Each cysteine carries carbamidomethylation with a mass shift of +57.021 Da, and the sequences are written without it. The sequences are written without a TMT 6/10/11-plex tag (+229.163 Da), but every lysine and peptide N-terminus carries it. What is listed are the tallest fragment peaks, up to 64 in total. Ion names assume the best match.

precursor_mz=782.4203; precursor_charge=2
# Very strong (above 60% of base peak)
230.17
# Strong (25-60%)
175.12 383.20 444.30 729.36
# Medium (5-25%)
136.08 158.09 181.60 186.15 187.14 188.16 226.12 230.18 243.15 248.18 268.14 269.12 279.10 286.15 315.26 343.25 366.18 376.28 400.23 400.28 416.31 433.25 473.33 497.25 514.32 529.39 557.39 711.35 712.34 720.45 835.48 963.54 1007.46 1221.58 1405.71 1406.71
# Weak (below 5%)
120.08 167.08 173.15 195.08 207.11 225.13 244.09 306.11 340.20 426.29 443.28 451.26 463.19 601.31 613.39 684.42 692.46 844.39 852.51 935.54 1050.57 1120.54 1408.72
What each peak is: 175.12 is y1, 400.23 is y3, 601.31 is y5, 729.36 is y6, 844.39 is y7, 1007.46 is y8, 1120.54 is y9, 1221.58 is y10, 343.25 is b1, 444.30 is b2, 557.39 is b3, 720.45 is b4, 835.48 is b5, 963.54 is b6, 1050.57 is b7, 158.09 is y1-17, 286.15 is y2-17, 383.20 is y3-17, 497.25 is y4-17, 711.35 is y6-18, 712.34 is y6-17, 426.29 is b2-18, 315.26 is a1, 416.31 is a2, 529.39 is a3, 692.46 is a4, 935.54 is a6, 226.12 is internal-PQ, 244.09 is internal-DQ, 279.10 is internal-YD, 136.08 is immonium Y, 230.17 is cleaved tag
Assignment: LTLYDQSNPQR [0.99]
Modifications: only the fixed ones; Chemical formula: C65[13C]4H111N18[15N]O22; Calculated mass: 1562.8256 Da; Mass error: +0.3 ppm; Intensity explained: 71%; Bonds covered: 9 of 10; Protein: Endothelin receptor type B (Ednrb, P21451); Measured neutral mass: 1562.826 Da

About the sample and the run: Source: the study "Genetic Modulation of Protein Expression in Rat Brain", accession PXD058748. Sample species: Rattus norvegicus. Sample conditions: material: whole brain. Proteins were cut into peptides with trypsin. Mass spectrometer Orbitrap Fusion, fragmentation HCD.